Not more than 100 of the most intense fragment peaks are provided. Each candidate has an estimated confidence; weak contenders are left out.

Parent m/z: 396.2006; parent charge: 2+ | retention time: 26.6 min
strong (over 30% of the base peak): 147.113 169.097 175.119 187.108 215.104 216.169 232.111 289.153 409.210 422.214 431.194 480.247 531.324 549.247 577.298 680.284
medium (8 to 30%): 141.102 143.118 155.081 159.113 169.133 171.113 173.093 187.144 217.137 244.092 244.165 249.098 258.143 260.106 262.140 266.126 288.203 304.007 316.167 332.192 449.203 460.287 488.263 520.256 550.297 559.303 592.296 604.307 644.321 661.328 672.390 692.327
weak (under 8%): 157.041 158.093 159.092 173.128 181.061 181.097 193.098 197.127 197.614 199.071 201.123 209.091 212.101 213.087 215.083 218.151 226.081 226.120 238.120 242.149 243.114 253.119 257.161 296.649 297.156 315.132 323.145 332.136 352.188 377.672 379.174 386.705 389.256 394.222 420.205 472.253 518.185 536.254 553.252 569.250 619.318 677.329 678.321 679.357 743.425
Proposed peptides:
  VDPAFDK	0.99
Mods: none
Elemental formula: C36H54N8O12
Monoisotopic mass: 790.3861 Da
Precursor mass error: +0.7 ppm
Explained intensity: 34%
Backbone bonds with an ion: 6 of 6
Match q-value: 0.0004
Fragment assignments: 147.113 y1 | 187.108 a2 | 215.104 b2 | 232.111 y4-NH3 2+ | 262.140 y2 | 289.153 y5 2+ | 316.167 int. PAF | 409.210 y3 | 431.194 int. DPAF | 480.247 y4 | 577.298 y5 | 692.327 y6

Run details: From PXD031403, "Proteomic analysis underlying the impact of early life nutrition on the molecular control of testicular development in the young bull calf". Sample from Bos taurus. Digestion of the proteins employed trypsin. Tandem mass spectra were obtained on Q Exactive by means of HCD fragmentation.